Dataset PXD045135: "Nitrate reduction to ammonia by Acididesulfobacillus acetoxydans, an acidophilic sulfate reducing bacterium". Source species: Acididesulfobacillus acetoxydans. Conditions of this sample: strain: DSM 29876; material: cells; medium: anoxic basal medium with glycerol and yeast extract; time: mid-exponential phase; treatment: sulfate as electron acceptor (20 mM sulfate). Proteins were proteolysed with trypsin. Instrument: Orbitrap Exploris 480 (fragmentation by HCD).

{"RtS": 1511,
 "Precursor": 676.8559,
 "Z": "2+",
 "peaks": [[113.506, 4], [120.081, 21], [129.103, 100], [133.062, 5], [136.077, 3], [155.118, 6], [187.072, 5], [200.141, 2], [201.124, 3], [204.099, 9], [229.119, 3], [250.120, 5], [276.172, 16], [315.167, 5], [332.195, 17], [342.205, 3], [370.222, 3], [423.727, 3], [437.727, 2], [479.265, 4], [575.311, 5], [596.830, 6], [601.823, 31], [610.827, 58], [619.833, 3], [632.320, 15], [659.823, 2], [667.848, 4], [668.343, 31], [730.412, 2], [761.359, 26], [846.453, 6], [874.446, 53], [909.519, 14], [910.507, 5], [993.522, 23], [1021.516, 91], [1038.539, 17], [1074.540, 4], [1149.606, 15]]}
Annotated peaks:
133.062,y1
204.099,y2
332.195,y3
479.265,y4
370.222,b3
632.320,b5
761.359,b6
874.446,b7
437.727,b7(2+)
1021.516,b8
1149.606,b9
575.311,b9(2+)
610.827,b10(2+)
187.072,y2-NH3
315.167,y3-NH3
601.823,b10-H2O(2+)
846.453,a7
993.522,a8
667.848,prec-H2O(2+)
668.343,prec-NH3(2+)
200.141,internal KA
276.172,internal FK
120.081,immonium F
Sequence: VNRFDELFKAN [0.99]
Molecular formula: C61H93N17O18
Calculated mass: 1351.6884 Da
Error: +6.5 ppm
Share of listed intensity explained: 71%
Bonds covered: 7 of 10
Species: Acididesulfobacillus acetoxydans
Neutral mass: 1351.697 Da